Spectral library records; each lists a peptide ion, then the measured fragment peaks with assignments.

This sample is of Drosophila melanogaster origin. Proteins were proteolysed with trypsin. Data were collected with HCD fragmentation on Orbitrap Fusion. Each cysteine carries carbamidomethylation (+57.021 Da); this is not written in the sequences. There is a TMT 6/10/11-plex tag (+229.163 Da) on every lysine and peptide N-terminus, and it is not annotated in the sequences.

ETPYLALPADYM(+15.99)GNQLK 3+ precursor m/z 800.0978
110.071 = 5
120.081 = 6
136.075 = 21 [Y immonium]
141.102 = 13 [int. PA-28]
169.097 = 18 [int. PA]
175.119 = 4
176.159 = 6
185.129 = 3 [int. LA]
188.159 = 4
205.064 = 3 [int. M(+15.99)G]
211.144 = 3 [int. LP]
212.139 = 3
226.082 = 3
227.955 = 6
227.966 = 3
230.081 = 8
230.169 = 65 [cleaved tag]
251.102 = 3
265.163 = 7
279.161 = 9
284.124 = 45 [int. PAD]
300.208 = 3
311.106 = 3 [int. YM(+15.99)]
331.124 = 3
331.217 = 4 [a1]
350.135 = 3 [int. ADY]
359.213 = 11 [b1]
360.693 = 3
365.239 = 4
374.207 = 4 [int. PYL]
376.275 = 63 [y1]
378.241 = 3
393.233 = 8
416.236 = 4
417.234 = 9
419.192 = 13
432.266 = 4 [a2]
433.297 = 13
445.244 = 3 [int. PYLA]
447.187 = 8 [int. PADY]
452.753 = 5
460.261 = 44 [b2]
489.360 = 39 [y2]
502.228 = 3
508.260 = 23
513.288 = 3
530.224 = 7
580.365 = 26
594.223 = 3 [int. PADYM(+15.99)]
595.293 = 7
599.407 = 3 [y3-18]
600.393 = 7 [y3-17]
617.419 = 17 [y3]
659.356 = 3 [y10-64^2]
691.352 = 5 [y10^2]
692.381 = 19 [a4]
693.449 = 12
695.353 = 11
720.377 = 100 [b4]
723.351 = 26
731.463 = 8 [y4]
742.368 = 3
764.485 = 21
771.460 = 4 [y5-17]
788.483 = 44 [y5]
791.452 = 3
805.466 = 17 [a5]
808.437 = 10
829.350 = 3
833.462 = 70 [b5]
836.433 = 16
844.495 = 4
871.518 = 9 [y6-64]
876.502 = 12 [a6]
877.573 = 9
904.498 = 89 [b6]
907.472 = 35
935.519 = 5 [y6]
989.587 = 7 [a7]
1017.582 = 30 [b7]
1020.554 = 17
1034.582 = 12 [y7-64]
1092.662 = 13
1149.611 = 7 [y8-64]
1167.626 = 7
1207.688 = 6
1214.600 = 3
1220.646 = 6 [y9-64]
1223.643 = 4
1300.691 = 6 [b10]
1317.702 = 14 [y10-64]
1318.702 = 14 [y10-64 M+1]
1370.751 = 4
1382.703 = 5
1427.782 = 3
1441.789 = 15
1442.785 = 16
1444.782 = 5
1445.795 = 11
2239.823 = 3
ID confidence: 99%

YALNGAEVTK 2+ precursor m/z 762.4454
136.076 = 2 [Y immonium]
157.133 = 1
158.092 = 1
159.091 = 1
159.133 = 1
171.076 = 1
172.072 = 1 [int. NG]
173.149 = 5
175.119 = 4
175.156 = 2
176.160 = 7
176.166 = 1
186.153 = 4
188.159 = 7
227.963 = 1
229.166 = 2
229.186 = 1
230.170 = 100 [cleaved tag]
243.108 = 3 [int. NGA]
245.181 = 7
248.180 = 2
258.108 = 1 [int. GAE]
311.171 = 1
313.243 = 1
319.197 = 2
322.207 = 1
330.269 = 1
354.140 = 2
356.192 = 1 [int. ALNG]
365.238 = 22 [a1]
372.151 = 3 [int. NGAE]
376.275 = 25 [y1]
392.250 = 1
393.233 = 47 [b1]
436.275 = 14 [a2]
459.312 = 1 [y2-18]
464.270 = 50 [b2]
477.323 = 29 [y2]
549.359 = 9 [a3]
561.319 = 2
565.308 = 2
576.392 = 21 [y3]
577.354 = 25 [b3]
594.381 = 2
633.303 = 13
646.375 = 1
663.403 = 5 [a4]
675.366 = 1
687.423 = 3 [y4-18]
691.397 = 19 [b4]
705.434 = 13 [y4]
720.421 = 2 [a5]
734.352 = 4
740.429 = 2
748.418 = 15 [b5]
753.440 = 4 [prec-18^2]
753.931 = 10 [prec-17^2]
776.471 = 8 [y5]
789.409 = 1
791.461 = 8 [a6]
802.430 = 1 [b6-17]
815.483 = 1 [y6-18]
819.456 = 18 [b6]
833.493 = 21 [y6]
902.493 = 2
903.486 = 1
913.484 = 2
920.503 = 7 [a7]
929.521 = 1 [y7-18]
930.508 = 4 [y7-17]
931.469 = 4 [b7-17]
947.535 = 22 [y7]
948.497 = 34 [b7]
951.485 = 1
952.490 = 3
958.502 = 3
1019.571 = 3 [a8]
1030.539 = 2 [b8-17]
1042.610 = 1 [y8-18]
1047.566 = 13 [b8]
1060.619 = 13 [y8]
1065.569 = 1
1071.590 = 2
1104.592 = 2
1113.643 = 1 [y9-18]
1114.631 = 1 [y9-17]
1130.603 = 2 [b9-18]
1131.657 = 18 [y9]
1148.614 = 6 [b9]
1166.625 = 4
1276.712 = 1
1277.691 = 1
1294.719 = 10
1347.747 = 2
1348.734 = 6
1350.755 = 2
1351.746 = 3
1365.757 = 25
1368.766 = 15
1369.762 = 16
ID confidence: 99%

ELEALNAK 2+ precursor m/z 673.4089
155.126 = 2
156.123 = 2
157.133 = 2 [int. AL-28]
159.133 = 2
159.139 = 1
173.149 = 9
175.156 = 3
176.159 = 7
176.166 = 3
185.128 = 1 [int. AL]
186.153 = 8
188.159 = 8
188.166 = 2
201.087 = 3 [int. EA]
215.139 = 2 [int. LE-28]
218.150 = 2
221.159 = 1
227.956 = 1
228.134 = 1 [int. LN]
229.166 = 1
230.169 = 100 [cleaved tag]
243.133 = 6 [int. LE]
248.180 = 2
289.186 = 2
292.197 = 2
293.193 = 2
299.171 = 2 [int. ALN]
313.242 = 2
314.170 = 6 [int. LEA]
330.269 = 2
331.217 = 33 [a1]
331.251 = 2
358.209 = 1
359.212 = 75 [b1]
376.275 = 35 [y1]
386.203 = 1
386.259 = 1
403.229 = 3
404.227 = 2
406.239 = 1
407.237 = 1
427.253 = 1 [int. LEAL]
443.212 = 1
444.302 = 15 [a2]
447.313 = 31 [y2]
457.296 = 1
472.297 = 34 [b2]
499.249 = 1
516.312 = 2
520.321 = 1
527.303 = 3
544.329 = 5 [y3-17]
561.356 = 41 [y3]
572.323 = 4
573.344 = 20 [a3]
587.351 = 2
591.357 = 1
600.339 = 1
601.339 = 86 [b3]
644.381 = 11
650.898 = 1
654.366 = 2 [b4-18]
664.403 = 7 [prec-18^2]
664.895 = 10 [prec-17^2]
671.382 = 1
684.424 = 1
685.407 = 2
716.392 = 1
728.450 = 2 [y5-17]
745.477 = 37 [y5]
757.465 = 11 [a5]
767.450 = 2 [b5-18]
785.460 = 44 [b5]
802.487 = 2
829.477 = 2
854.482 = 3
856.508 = 4 [y6-18]
857.497 = 2 [y6-17]
871.508 = 7 [a6]
874.519 = 25 [y6]
881.493 = 2 [b6-18]
899.503 = 38 [b6]
900.490 = 5
942.545 = 3 [a7]
970.537 = 17 [b7]
971.526 = 2
987.604 = 24 [y7]
988.547 = 8
1029.557 = 2
1031.552 = 1
1037.569 = 1
1098.632 = 3
1099.620 = 2
1116.645 = 13
1152.646 = 1
1169.676 = 3
1170.660 = 12
1173.668 = 9
1187.684 = 51
1190.691 = 31
ID confidence: 99%